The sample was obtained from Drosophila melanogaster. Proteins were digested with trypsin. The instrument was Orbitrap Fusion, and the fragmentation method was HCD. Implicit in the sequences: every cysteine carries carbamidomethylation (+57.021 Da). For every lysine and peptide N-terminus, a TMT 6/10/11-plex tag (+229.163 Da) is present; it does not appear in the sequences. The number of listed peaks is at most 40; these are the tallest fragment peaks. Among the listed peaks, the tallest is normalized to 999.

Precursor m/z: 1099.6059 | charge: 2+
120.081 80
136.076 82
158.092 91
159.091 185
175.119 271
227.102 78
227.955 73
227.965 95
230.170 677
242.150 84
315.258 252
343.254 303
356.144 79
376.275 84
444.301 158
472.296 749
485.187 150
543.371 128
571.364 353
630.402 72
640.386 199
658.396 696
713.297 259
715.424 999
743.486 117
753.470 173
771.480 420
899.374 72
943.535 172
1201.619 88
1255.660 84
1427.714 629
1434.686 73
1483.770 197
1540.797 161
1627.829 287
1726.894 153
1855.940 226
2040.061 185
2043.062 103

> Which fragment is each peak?
- y(1)-NH3, 158.092
- imm(W), 159.091
- y(1), 175.119
- internal PE, 227.102
- tag ion, 230.170
- internal IQ, 242.150
- a(1), 315.258
- b(1), 343.254
- internal PEE, 356.144
- a(2), 444.301
- b(2), 472.296
- internal PEEE, 485.187
- a(3), 543.371
- b(3), 571.364
- a(4), 630.402
- b(4)-H2O, 640.386
- b(4), 658.396
- internal PEEELD, 713.297
- y(5), 715.424
- a(5), 743.486
- b(5)-H2O, 753.470
- b(5), 771.480
- y(7), 943.535
- y(9), 1201.619
- b(9), 1255.660
- y(11), 1427.714
- b(11), 1483.770
- y(12), 1540.797
- y(13), 1627.829
- y(14), 1726.894
- y(15), 1855.940

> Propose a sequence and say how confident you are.
1. IEVSLPEEELDWIQLR: probable, 90%

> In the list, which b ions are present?
b1, b2, b3, b4, b5, b9 and b11.

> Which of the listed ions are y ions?
y1, y5, y7, y9, y11, y12, y13, y14 and y15.

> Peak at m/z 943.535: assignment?
The peak at m/z 943.535 is assigned to y(7), which represents the last 7 residues (LDWIQLR), charge 1+.

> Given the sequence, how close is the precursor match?
Calculated m/z: 1099.5989; error: +6.3 ppm.